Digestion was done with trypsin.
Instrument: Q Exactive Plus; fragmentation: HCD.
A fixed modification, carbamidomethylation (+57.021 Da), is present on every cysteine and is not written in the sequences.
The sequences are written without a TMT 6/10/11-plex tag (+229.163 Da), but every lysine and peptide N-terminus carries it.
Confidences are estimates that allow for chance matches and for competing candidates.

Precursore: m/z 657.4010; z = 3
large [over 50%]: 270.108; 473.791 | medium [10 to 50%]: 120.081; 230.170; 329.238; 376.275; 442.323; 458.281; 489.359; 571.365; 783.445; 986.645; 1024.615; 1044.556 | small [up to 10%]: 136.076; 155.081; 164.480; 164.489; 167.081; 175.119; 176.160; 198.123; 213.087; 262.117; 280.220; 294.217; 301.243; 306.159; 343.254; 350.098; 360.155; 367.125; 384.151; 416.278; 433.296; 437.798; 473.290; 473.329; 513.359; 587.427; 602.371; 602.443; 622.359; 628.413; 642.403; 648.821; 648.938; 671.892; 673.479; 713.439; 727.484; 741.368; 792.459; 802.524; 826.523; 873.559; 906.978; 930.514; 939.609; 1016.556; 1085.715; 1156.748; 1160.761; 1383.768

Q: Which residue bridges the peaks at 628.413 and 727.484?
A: gap=99.071; residue=valine (V); residue mass=99.068

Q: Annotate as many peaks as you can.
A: Imm-F at 120.081 | y1+ at 175.119 | whole tag at 230.170 | b1++ at 294.217 | internal-PFD at 360.155 | b3++ at 416.278 | b4++ at 473.791 | b1+ at 587.427 | b7++ at 622.359 | y5+ at 628.413 | b8++ at 671.892 | y6+ at 727.484 | b10++ at 792.459 | y9+ at 1024.615 | y12+ at 1383.768

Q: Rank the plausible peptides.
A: KPFDPAEVIQIVR [confident, 99%]
Further peaks fit a co-eluting peptide: VLAEALLK, charge 2, m/z 657.94; its peaks: y1+ at 376.275 | b2+ at 442.323 | y2+ at 489.359 | b3+ at 513.359 | y3+ at 602.443 | b4+ at 642.403 | y4+ at 673.479 | b5+ at 713.439 | y5+ at 802.524 | b6+ at 826.523 | y6+ at 873.559 | b7+ at 939.609 | y7+ at 986.645